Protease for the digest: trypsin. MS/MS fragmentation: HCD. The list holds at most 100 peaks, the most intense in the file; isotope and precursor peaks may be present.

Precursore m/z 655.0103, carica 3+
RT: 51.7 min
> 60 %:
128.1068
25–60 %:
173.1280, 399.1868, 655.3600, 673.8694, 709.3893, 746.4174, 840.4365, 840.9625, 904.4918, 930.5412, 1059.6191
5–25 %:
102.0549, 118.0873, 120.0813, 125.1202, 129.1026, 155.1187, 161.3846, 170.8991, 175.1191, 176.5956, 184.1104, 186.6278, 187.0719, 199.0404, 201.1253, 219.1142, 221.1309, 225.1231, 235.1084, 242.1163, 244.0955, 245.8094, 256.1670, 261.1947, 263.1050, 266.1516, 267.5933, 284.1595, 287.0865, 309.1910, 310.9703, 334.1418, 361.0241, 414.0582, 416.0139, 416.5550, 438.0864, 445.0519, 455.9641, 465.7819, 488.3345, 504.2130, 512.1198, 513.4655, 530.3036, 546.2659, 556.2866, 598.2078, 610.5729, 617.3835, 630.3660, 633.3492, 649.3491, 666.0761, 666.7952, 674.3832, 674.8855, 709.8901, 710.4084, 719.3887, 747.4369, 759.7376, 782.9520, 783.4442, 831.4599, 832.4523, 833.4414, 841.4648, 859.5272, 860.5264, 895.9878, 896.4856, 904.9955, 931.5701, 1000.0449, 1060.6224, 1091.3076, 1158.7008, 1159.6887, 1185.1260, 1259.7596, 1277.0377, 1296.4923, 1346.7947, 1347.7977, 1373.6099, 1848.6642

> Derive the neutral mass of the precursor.
Subtract 1.00728 from the m/z and multiply the result by 3: 1962.009 Da.

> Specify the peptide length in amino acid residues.
Length: 17 residues.

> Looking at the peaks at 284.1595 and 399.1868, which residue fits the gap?
The gap amounts to 115.0273; the matching residue is aspartate (D) at residue mass 115.0269.

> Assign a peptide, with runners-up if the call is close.
[Acetyl]-LQDFASTVEALEEGKKR
Certainty: 99%

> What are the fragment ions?
ion	m/z
immonium E	102.0549
immonium F	120.0813
a1	128.1068
y1	175.1191
a2	256.1670
b2-H2O	266.1516
b2	284.1595
y5 2+	309.1910
internal DFA	334.1418
b3	399.1868
y8 2+	465.7819
y4	488.3345
y9 2+	530.3036
b4	546.2659
y5	617.3835
y12 2+	673.8694
y13 2+	709.3893
y13 2+ iso1	709.8901
y6	746.4174
y15 2+	840.4365
y8	930.5412

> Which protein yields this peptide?
Myosin-11 (MYH11, P35749), residues 1380 to 1396.

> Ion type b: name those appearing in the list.
b2, b3 and b4.

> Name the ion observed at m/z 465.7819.
m/z 465.7819 is identified as y8 2+, representing the last 8 residues (ALEEGKKR), charge 2+.